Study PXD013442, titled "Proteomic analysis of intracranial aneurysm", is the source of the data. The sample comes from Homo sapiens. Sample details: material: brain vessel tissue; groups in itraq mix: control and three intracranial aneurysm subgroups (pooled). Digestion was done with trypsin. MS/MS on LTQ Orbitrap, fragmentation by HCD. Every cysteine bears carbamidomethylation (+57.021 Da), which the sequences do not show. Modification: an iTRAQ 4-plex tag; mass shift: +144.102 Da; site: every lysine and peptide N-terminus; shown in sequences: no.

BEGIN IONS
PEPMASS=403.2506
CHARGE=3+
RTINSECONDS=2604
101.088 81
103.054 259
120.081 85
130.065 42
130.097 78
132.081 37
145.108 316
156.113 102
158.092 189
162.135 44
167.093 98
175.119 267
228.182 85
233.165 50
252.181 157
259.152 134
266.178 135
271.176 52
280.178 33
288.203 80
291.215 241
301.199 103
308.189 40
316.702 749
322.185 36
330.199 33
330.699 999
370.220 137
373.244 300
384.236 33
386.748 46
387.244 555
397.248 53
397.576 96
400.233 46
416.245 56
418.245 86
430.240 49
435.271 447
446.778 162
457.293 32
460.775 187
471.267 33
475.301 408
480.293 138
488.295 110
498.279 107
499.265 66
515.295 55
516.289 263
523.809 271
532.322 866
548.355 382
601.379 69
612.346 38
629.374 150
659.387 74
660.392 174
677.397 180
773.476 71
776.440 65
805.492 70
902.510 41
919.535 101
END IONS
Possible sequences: {"NKEIFLR": "99%"}
Modifications: only the fixed ones | Monoisotopic mass: 1206.7328 Da | Mass error: -2.4 ppm | Intensity explained: 48% | Neutral mass: 1206.730 Da | Residues whose order the peaks leave open: none
Labelled peaks:
- immonium F, 120.081
- cleaved tag, 145.108
- y1-NH3, 158.092
- y1, 175.119
- b1, 259.152
- b2 2+, 266.178
- y2-NH3, 271.176
- y2, 288.203
- b3-NH3 2+, 322.185
- y5-H2O 2+, 330.199
- b3 2+, 330.699
- b4 2+, 387.244
- precursor-H2O 3+, 397.248
- precursor-NH3 3+, 397.576
- y3-NH3, 418.245
- y3, 435.271
- b5 2+, 460.775
- y6 2+, 475.301
- y4, 548.355
- y5-H2O, 659.387
- b3, 660.392
- y5, 677.397
- b4, 773.476